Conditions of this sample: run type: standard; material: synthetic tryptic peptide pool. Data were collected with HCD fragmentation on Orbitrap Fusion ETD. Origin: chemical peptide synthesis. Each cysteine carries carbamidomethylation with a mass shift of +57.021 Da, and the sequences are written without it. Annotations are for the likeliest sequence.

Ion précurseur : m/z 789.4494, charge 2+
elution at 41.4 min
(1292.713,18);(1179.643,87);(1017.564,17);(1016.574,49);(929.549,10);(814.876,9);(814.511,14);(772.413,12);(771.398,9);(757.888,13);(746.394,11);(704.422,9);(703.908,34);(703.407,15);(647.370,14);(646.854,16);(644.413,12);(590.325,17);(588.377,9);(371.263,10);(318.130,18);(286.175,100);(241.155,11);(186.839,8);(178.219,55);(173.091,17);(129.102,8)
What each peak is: y_5 = 644.41, y_7 = 814.51, y_8 = 929.55, y_9 = 1016.57, y_10 = 1179.64, y_10++ = 590.33, y_11 = 1292.71, y_11++ = 646.85, y_12++ = 703.41, b_2 = 173.09, b_3 = 286.18, b_7-H2O = 746.39, y_9 M+1 = 1017.56
Best hit: TALIYSDGLKEVLR
Reliability: firm, 99%
Formula: C71H120N18O22; Theoretical neutral mass: 1576.8825 Da; Precursor error: +1.1 ppm; Share of listed intensity explained: 64%; Neutral mass: 1576.884 Da; Order taken from the database: T1-A2, G8-L9, K10-R14